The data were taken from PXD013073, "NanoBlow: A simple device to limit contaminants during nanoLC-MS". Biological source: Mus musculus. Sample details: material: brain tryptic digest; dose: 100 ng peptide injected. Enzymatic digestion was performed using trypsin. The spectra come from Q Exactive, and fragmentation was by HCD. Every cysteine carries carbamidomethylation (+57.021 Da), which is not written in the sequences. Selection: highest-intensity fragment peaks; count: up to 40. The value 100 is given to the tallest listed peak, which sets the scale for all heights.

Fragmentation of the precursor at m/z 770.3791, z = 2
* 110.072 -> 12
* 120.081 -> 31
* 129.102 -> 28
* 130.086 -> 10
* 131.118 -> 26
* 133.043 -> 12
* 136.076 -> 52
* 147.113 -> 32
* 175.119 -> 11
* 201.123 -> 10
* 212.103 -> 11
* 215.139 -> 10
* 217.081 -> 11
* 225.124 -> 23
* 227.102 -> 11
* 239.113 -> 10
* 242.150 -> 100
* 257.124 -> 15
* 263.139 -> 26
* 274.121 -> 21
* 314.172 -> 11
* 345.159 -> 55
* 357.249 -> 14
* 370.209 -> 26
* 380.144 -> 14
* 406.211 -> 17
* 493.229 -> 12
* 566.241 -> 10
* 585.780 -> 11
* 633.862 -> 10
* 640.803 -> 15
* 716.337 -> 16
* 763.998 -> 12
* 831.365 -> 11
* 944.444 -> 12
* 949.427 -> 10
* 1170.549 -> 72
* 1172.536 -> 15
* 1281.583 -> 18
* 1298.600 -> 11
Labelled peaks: 147.11 y1, 406.21 y3, 716.34 y5, 831.37 y6, 944.44 y7, 1170.55 y9, 585.78 y9^2+, 1298.60 y10, 242.15 b2, 370.21 b3, 129.10 y1-H2O, 130.09 y1-NH3, 1281.58 y10-NH3, 640.80 y10-H2O^2+, 225.12 b2-NH3, 227.10 int PE, 257.12 int QQ, 120.08 Imm-F, 133.04 Imm-C(cam), 136.08 Imm-Y
Peptide: IQQPELDFYCVK
Estimated probability: 0.99
Also possible: none close
Modifications: only the fixed ones; Chemical formula: C70H106N16O21S; Calculated mass: 1538.7439 Da; Backbone bonds with an ion: 7 of 11; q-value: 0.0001; From protein: Ubiquitin carboxyl-terminal hydrolase MINDY-1 (Mindy1, Q76LS9); Measured neutral mass: 1538.744 Da; Order not shown by the fragments: I1-Q2, P4-E5, F8-Y9, C10-V11